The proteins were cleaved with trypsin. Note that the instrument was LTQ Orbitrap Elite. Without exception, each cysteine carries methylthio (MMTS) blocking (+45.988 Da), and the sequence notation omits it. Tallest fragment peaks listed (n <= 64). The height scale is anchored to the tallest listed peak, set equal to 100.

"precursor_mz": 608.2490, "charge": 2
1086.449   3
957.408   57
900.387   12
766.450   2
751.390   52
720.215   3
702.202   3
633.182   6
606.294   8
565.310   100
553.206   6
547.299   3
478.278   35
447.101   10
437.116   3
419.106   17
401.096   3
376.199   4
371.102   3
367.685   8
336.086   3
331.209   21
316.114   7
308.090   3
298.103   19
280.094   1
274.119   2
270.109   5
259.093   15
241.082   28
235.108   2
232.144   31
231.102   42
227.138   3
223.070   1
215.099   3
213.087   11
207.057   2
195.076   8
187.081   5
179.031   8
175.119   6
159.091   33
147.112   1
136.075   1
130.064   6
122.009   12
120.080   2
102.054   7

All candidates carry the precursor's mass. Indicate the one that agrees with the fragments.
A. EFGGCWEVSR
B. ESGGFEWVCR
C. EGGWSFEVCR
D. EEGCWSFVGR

Select D (EEGCWSFVGR). Matches among the b and y ions: 2 for A, 2 for B, 2 for C and 12 for D.

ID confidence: 99%
Annotation: y5 (565.310); y8 (957.408); y6 (751.390); y4 (478.278); W immonium (159.091); y2 (232.144); b2-18 (241.082); y3 (331.209); b3-18 (298.103); b2 (259.093); y7 (900.387); b4-18 (447.101); y6-17(2+) (367.685); b3 (316.114); a1 (102.054); y1 (175.119); b5-18 (633.182); y6(2+) (376.199); y9 (1086.449); y5-18 (547.299); int(CW-28) (308.090); b6-18 (720.215); int(CW) (336.086); F immonium (120.080); int(SF) (235.108); int(WS) (274.119)